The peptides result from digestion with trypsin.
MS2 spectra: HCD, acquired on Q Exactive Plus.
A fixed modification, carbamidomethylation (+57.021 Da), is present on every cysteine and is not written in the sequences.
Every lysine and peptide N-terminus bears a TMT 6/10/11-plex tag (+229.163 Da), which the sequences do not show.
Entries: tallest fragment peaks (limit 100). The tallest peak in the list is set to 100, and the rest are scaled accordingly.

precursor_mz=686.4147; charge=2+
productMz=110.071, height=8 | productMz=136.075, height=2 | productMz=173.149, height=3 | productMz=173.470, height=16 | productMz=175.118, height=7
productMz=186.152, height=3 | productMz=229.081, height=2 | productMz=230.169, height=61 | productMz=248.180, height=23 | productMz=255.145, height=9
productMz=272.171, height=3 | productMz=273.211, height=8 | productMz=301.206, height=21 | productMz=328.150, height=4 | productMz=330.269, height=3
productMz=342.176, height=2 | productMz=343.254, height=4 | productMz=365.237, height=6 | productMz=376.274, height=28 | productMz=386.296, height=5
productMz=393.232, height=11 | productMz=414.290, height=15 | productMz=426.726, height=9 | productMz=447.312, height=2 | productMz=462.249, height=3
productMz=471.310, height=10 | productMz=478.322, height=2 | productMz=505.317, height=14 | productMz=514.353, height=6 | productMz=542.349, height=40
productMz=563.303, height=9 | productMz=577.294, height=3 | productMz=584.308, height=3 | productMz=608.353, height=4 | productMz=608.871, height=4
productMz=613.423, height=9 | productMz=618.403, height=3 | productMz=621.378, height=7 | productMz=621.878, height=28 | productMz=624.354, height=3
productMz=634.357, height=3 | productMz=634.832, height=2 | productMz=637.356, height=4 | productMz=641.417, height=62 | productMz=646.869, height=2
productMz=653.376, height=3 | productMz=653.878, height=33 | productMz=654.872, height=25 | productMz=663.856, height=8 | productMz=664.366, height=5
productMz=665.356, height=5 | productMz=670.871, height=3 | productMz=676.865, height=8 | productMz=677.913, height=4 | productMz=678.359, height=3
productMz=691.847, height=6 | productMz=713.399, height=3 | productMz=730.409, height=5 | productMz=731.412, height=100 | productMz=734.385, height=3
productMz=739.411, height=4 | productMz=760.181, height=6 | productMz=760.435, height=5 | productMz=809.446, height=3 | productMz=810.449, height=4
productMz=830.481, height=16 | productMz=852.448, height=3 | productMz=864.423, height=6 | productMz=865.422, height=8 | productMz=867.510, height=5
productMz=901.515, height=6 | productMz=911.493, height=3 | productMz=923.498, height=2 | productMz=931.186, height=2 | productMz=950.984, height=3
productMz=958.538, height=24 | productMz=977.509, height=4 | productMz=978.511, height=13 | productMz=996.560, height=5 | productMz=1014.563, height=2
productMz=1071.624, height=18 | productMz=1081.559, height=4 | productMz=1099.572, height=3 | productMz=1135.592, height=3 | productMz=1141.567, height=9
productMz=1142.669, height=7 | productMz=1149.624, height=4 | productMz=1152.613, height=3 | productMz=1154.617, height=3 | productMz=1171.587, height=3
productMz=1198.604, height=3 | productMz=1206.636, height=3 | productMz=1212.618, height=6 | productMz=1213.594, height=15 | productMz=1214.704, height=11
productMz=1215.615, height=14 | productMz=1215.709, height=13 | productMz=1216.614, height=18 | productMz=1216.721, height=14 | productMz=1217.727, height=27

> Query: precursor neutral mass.
Computed: 1370.815 Da. Method: (m/z − 1.00728) × 2.

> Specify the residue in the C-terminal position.
Lysine, K.

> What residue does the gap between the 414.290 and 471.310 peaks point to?
The gap is 57.020, which matches glycine (G), residue mass 57.021.

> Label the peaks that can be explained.
m/z 376.274: y1 +K
m/z 505.317: y2 +E
m/z 634.357: y3 +Q[Deamidated]
m/z 731.412: y4 +P
m/z 830.481: y5 +V
m/z 901.515: y6 +A
m/z 958.538: y7 +G
m/z 1071.624: y8 +L
m/z 301.206: b1 +A
m/z 414.290: b2 +L
m/z 471.310: b3 +G
m/z 542.349: b4 +A
m/z 641.417: b5 +V
m/z 867.510: b7 +PQ[Deamidated]
m/z 996.560: b8 +E
m/z 713.399: y4-H2O
m/z 273.211: a1
m/z 386.296: a2
m/z 514.353: a4
m/z 613.423: a5
m/z 230.169: cleaved tag

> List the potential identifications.
ALGAVPQ[Deamidated]EK
Match probability: 0.99
Not ruled out: none in contention